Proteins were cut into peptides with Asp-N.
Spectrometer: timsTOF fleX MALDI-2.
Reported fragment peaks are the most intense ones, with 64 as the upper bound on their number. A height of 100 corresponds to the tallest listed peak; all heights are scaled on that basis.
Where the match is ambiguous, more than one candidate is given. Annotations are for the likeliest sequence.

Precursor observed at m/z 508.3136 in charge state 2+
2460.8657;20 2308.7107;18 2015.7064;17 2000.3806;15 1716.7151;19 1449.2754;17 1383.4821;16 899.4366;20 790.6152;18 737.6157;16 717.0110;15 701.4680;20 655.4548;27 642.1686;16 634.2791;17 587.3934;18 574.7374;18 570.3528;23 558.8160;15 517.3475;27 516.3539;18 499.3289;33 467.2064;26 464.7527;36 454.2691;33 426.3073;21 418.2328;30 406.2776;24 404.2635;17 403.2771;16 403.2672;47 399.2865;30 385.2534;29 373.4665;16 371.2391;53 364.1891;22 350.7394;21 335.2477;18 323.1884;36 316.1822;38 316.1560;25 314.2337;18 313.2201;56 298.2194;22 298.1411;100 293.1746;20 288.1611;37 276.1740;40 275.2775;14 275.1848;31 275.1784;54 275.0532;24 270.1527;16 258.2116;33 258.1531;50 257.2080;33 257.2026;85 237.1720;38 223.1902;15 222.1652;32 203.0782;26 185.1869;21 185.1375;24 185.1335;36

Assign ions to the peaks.
y2 = 275.1784, y3 = 403.2672, y4 = 516.3539, y5 = 587.3934, y6²⁺ = 350.7394, b3 = 316.1560, y4-NH3 = 499.3289, y5-NH3 = 570.3528, b3-H2O = 298.1411, a3 = 288.1611

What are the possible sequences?
* DSILAIKKQ (99%)

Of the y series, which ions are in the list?
y2, y3, y4, y5 and y6.

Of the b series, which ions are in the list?
b3.

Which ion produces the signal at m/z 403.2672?
m/z 403.2672 = y3; the last 3 residues (KKQ), charge 1+.